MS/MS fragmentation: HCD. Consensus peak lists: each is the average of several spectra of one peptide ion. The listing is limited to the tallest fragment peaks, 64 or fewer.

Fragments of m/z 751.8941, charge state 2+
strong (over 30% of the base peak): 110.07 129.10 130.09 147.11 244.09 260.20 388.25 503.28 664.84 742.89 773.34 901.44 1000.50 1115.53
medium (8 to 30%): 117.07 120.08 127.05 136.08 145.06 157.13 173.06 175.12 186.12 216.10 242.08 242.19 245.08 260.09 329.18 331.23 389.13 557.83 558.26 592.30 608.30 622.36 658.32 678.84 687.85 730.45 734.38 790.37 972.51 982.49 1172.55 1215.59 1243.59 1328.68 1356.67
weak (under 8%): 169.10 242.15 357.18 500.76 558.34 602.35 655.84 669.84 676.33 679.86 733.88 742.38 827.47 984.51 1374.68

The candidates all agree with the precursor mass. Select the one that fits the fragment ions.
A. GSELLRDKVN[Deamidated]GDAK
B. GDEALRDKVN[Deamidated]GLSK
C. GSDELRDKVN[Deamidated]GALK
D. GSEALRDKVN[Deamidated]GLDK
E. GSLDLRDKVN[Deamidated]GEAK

Answer: C
A count of matched b and y ions gives 5 for A, 5 for B, 23 for C, 5 for D and 6 for E.

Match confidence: very high
Annotation: 117.07 = a2 | 127.05 = b2-18 | 129.10 = y1-18 | 130.09 = y1-17 | 145.06 = b2 | 147.11 = y1 | 173.06 = internal-N[Deamidated]G | 242.08 = b3-18 | 242.15 = internal-GAL | 242.19 = y2-18 | 244.09 = internal-N[Deamidated]GA | 245.08 = internal-DE | 260.09 = b3 | 260.20 = y2 | 331.23 = y3 | 357.18 = internal-N[Deamidated]GAL | 388.25 = y4 | 389.13 = b4 | 500.76 = b9^2+ | 503.28 = y5 | 557.83 = y10^2+ | 558.26 = b10^2+ | 558.34 = y10^2+ isotope | 602.35 = y6 | 622.36 = y11^2+ | 658.32 = b6 | 669.84 = b13-18^2+ | 678.84 = b13^2+ | 730.45 = y7 | 742.89 = precursor-18^2+ | 773.34 = b7 | 827.47 = y8-18 | 901.44 = b8 | 972.51 = a9 | 982.49 = b9-18 | 1000.50 = b9 | 1115.53 = b10 | 1172.55 = b11 | 1215.59 = a12 | 1243.59 = b12 | 1328.68 = a13 | 1356.67 = b13